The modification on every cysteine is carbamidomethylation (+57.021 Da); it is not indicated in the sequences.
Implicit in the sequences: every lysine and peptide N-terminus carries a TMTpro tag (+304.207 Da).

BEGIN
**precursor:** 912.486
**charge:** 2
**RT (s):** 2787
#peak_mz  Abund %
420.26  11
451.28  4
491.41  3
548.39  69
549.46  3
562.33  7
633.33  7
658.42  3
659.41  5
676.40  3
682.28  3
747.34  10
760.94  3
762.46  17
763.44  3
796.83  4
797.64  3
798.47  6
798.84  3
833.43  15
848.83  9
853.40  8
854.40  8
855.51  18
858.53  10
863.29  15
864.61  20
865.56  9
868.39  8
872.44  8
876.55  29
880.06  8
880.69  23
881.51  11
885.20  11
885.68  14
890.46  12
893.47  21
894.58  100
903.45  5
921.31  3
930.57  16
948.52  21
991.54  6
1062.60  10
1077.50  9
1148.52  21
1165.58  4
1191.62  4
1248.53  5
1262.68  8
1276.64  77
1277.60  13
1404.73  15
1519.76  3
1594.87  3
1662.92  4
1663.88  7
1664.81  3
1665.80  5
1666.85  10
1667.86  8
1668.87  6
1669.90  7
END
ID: DAAAEADEAQPK
Estimated confidence: near certain
Mods: only the fixed ones
Elemental formula: C65[13C]14H128N16[15N]4O28
Monoisotopic mass: 1822.9558 Da
Matched intensity: 50%
Taxon: Streptomyces formicae
Order taken from the database: none
Matched peaks: b1 (420.26); y1 (451.28); b2 (491.41); y2 (548.39); y2 13C (549.46); b3 (562.33); b4 (633.33); y3-NH3 (659.41); y3 (676.40); b5 (762.46); b5 13C (763.44); b6 (833.43); y5-H2O (858.53); y5 (876.55); precursor-H2O++ (903.45); b7-H2O (930.57); b7 (948.52); y6 (991.54); y7 (1062.60); b8 (1077.50); b9 (1148.52); y8 (1191.62); a10 (1248.53); y9 (1262.68); b10 (1276.64); b10 13C (1277.60); y11 (1404.73)

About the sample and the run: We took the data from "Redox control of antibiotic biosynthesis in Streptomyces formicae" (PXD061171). The specimen is from Streptomyces formicae. Sample conditions: material: whole-cell biomass; medium: SFM agar; time: 5 days growth. Peptides were produced with trypsin as the protease. Data were collected with CID fragmentation on Orbitrap Eclipse. MS2 resolution: low (0.5 m/z tolerance).